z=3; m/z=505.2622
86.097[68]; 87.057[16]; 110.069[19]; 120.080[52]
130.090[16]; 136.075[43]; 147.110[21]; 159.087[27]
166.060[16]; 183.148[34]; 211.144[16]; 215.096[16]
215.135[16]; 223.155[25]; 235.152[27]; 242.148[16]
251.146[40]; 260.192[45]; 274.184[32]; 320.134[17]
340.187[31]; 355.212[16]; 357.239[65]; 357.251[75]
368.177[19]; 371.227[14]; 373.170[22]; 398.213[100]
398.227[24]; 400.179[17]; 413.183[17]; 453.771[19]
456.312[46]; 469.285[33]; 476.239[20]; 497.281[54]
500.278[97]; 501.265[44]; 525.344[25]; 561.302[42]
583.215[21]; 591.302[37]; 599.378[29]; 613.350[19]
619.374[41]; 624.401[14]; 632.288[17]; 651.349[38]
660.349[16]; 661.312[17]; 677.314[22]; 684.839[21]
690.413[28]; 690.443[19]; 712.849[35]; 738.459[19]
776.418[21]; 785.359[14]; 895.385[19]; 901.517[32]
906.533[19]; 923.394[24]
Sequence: VYLEDGFAYVPLK (confident, 99%)
Mods: none | Explained intensity: 24% | Bond coverage: 7 of 12 | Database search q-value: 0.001 | Source protein: DNA primase large subunit (PRIM2, P49643) | Neutral mass: 1512.765 Da
Fragment assignments: [(86.10, "imm(L/I)"), (120.08, "imm(F)"), (136.08, "imm(Y)"), (147.11, "y1"), (260.19, "y2"), (357.25, "y3"), (456.31, "y4"), (619.37, "y5"), (677.31, "b6"), (690.41, "y6")]

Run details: Biological source: Homo sapiens. One-shot shotgun proteome profiling of a human induced pluripotent stem cell line without prefractionation, using a long monolithic silica C18 capillary column and a long gradient. Measurements were made in triplicate to build a customised protein database. Experimental condition: strain: 201B7 induced pluripotent stem cell line (passage 32); material: cell lysate tryptic digest. Peptides were produced with trypsin as the protease. Instrument = TripleTOF 5600.